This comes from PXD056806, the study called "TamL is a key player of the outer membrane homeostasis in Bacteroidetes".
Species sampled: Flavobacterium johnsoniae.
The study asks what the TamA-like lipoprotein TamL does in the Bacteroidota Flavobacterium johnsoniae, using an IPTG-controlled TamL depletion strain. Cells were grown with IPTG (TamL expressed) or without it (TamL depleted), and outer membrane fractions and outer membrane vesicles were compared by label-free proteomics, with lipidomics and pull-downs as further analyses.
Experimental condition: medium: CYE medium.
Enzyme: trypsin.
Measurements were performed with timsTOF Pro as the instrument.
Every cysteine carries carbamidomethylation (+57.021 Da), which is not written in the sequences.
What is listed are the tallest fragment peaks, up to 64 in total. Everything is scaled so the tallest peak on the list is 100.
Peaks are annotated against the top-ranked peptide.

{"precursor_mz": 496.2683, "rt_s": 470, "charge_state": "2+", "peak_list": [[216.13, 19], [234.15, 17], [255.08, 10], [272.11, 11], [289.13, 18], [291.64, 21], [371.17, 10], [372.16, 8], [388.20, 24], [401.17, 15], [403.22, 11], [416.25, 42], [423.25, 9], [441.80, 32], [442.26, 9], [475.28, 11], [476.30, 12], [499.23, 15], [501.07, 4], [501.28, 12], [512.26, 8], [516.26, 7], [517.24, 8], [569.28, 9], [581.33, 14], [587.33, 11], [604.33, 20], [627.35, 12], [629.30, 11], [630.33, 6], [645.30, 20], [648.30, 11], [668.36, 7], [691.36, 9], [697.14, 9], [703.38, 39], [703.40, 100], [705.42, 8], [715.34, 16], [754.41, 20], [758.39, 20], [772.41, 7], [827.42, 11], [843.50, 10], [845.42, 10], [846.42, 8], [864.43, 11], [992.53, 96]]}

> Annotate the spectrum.
234.15 y2 | 475.28 y4 | 604.33 y5 | 703.40 y6 | 416.25 y7++ | 289.13 b2 | 388.20 b3 | 517.24 b4 | 645.30 b5 | 758.39 b6 | 845.42 b7 | 272.11 b2-NH3 | 371.17 b3-NH3 | 499.23 b4-H2O | 827.42 b7-H2O

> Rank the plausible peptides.
CKVEQISK (confidence 0.99)

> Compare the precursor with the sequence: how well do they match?
theoretical_mz=496.2657; error=+5.3 ppm.